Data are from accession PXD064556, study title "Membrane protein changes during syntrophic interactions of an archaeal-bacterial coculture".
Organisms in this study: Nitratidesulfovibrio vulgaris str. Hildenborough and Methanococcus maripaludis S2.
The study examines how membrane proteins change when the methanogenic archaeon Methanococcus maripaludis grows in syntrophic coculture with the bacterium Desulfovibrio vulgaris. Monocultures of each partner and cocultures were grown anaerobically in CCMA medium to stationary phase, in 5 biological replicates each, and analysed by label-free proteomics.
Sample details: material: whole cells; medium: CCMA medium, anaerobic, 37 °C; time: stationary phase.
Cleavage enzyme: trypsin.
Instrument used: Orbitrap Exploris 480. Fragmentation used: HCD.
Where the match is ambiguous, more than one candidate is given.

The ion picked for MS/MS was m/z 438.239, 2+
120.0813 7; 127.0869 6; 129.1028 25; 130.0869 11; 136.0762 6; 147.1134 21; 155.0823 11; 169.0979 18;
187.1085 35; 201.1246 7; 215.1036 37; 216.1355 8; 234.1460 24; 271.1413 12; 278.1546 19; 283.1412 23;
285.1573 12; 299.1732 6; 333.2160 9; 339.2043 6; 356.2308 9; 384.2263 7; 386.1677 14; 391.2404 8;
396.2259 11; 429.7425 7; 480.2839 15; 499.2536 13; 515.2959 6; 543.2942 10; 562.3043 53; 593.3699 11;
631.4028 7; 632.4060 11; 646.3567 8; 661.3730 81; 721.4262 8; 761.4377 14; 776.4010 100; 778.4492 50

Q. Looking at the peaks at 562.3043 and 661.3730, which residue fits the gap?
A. The gap is 99.0687, which matches valine (V), residue mass 99.0684.

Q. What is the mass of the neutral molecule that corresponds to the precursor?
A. Taking the proton mass 1.00728 off the m/z and then multiplying by 2 gives 874.463 Da.

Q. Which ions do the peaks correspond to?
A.
- y1+, 147.1134
- y2+, 278.1546
- y3+, 391.2404
- y5+, 562.3043
- y6+, 661.3730
- y7+, 776.4010
- b2+, 215.1036
- y1-H2O+, 129.1028
- y1-NH3+, 130.0869
- a2+, 187.1085
- internal VGN, 271.1413
- internal GNI, 285.1573
- internal VGNI, 384.2263
- internal DVGN, 386.1677

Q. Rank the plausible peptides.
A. VDVGNIMK (near certain)

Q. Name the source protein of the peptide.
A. Phosphoesterase, RecJ-like:TrkA-N:Phosphoesterase, DHHA1 (MMP0285, Q6M0I5, Methanococcus maripaludis), residues 422 to 429.